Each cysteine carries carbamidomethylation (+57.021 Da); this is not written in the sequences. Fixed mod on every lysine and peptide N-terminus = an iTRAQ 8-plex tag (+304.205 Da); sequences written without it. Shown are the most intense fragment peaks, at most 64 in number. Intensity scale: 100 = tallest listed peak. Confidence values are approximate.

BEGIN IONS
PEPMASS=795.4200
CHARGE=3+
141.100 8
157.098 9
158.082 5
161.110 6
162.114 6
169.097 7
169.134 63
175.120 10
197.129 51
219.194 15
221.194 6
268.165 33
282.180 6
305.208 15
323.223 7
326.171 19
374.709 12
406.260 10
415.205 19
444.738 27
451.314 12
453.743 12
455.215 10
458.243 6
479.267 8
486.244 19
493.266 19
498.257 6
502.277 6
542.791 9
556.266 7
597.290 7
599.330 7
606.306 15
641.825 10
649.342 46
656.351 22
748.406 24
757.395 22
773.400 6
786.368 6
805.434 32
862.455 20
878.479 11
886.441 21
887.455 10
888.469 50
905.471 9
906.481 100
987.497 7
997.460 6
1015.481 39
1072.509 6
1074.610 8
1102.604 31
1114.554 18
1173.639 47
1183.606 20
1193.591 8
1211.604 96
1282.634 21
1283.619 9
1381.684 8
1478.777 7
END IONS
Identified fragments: 175.120 is y1; 415.205 is y5; 486.244 is y6; 599.330 is y7; 656.351 is y8; 757.395 is y9; 886.441 is y10; 1015.481 is y11; 1114.554 is y12; 1211.604 is y13; 606.306 is y13^2; 1282.634 is y14; 641.825 is y14^2; 1381.684 is y15; 1478.777 is y16; 406.260 is b1; 649.342 is b4; 748.406 is b5; 805.434 is b6; 906.481 is b7; 1102.604 is b9; 1173.639 is b10; 997.460 is y11-H2O; 1193.591 is y13-H2O; 597.290 is y13-H2O^2; 888.469 is b7-H2O; 1074.610 is a9; 157.098 is int. VG; 169.097 is int. AP; 169.134 is int. PV-CO; 197.129 is int. PV; 268.165 is int. PVA; 326.171 is int. PVE; 455.215 is int. PVEE
Proposed peptide: TAGDVGTPVAPVEETGLAGS[Dehydrated]GGR
Confidence: highly likely
Modifications: dehydration on S20
Calculated mass: 2383.2286 Da
Mass error: +4.0 ppm
Intensity explained: 75%
Cleavages seen: 17 of 22
Protein match: Small ribosomal subunit protein eS1 (PHATRDRAFT_17545, B7FPM3)
Location: 238-260
Precursor neutral mass: 2383.238 Da
Residues whose order the peaks leave open: A2-D4, G19-G22

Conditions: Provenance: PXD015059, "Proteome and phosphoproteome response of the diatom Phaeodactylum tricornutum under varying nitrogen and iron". Sample from Phaeodactylum tricornutum. Experimental condition: material: cells. Enzyme used for proteolysis: trypsin. MS/MS acquired on LTQ Orbitrap Velos.